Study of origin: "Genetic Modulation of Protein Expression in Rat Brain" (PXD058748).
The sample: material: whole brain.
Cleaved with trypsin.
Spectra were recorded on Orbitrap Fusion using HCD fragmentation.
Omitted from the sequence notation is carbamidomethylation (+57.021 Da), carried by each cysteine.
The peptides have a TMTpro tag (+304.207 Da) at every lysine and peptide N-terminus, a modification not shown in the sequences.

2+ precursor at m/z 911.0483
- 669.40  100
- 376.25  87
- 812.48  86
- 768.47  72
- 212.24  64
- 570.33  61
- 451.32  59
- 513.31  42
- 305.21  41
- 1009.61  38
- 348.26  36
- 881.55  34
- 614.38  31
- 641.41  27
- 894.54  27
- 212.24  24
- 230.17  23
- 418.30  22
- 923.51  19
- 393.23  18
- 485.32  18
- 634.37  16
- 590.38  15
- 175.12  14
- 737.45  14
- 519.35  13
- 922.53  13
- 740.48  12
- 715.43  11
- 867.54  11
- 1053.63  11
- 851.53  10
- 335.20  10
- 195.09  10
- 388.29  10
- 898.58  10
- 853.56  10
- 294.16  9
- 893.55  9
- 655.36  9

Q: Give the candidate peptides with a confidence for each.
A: AHGVVIQPTYK (0.99)

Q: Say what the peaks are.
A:
ion	m/z
HG internal	195.09
HGV internal	294.16
intact tag	305.21
a1	348.26
b1	376.25
HGVV internal	393.23
y1	451.32
a2	485.32
b2	513.31
b3	570.33
y2	614.38
a4	641.41
b4	669.40
y3	715.43
a5	740.48
b5	768.47
y4	812.48
a6	853.56
b6	881.55
y5-H2O	922.53
y5-NH3	923.51
b7	1009.61
y6	1053.63

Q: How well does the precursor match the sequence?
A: The calculated m/z equals 911.0476; accordingly, the error equals +0.8 ppm.

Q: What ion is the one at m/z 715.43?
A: m/z 715.43 is identified as y3, representing the last 3 residues (TYK), charge 1+.

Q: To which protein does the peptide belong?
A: OX-2 membrane glycoprotein (Cd200, P04218), residues 81 to 91.

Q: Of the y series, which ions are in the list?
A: y1, y2, y3, y4 and y6.